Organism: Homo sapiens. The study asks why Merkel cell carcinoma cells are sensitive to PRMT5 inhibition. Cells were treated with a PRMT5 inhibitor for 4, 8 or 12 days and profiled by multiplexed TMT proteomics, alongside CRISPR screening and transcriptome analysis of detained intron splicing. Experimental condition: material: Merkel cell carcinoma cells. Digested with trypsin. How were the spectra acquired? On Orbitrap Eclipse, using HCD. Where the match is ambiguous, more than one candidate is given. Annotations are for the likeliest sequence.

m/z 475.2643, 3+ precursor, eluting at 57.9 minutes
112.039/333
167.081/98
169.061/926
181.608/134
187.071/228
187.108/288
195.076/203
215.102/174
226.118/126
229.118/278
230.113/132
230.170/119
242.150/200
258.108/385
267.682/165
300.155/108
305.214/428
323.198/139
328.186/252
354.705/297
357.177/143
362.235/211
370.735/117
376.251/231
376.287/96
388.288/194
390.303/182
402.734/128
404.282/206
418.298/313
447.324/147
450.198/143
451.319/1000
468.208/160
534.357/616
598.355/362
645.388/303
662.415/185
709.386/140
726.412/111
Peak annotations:
| m/z | ion |
|---|---|
| 451.319 | y(1) |
| 598.355 | y(2) |
| 726.412 | y(3) |
| 187.071 | b(2) |
| 258.108 | b(3) |
| 534.357 | y(2)-CH4SO |
| 662.415 | y(3)-CH4SO |
| 709.386 | y(3)-NH3 |
| 169.061 | b(2)-H2O |
| 468.208 | b(5)-H2O |
| 230.113 | a(3) |
| 242.150 | int. GAL |
| 300.155 | int. ALD |
| 328.186 | int. LDV |
| 357.177 | int. GALD |
| 305.214 | intact tag |
Call: (ac)-SGALDVLQM(ox)K(tmtpro)
Reliability: confident, 99%
Other possibilities: -
Modified residues: acetylation on the N-terminus, oxidation on M9 and a TMTpro tag on K10
Calculated mass: 1422.7713 Da
Backbone bonds with an ion: 5 of 9
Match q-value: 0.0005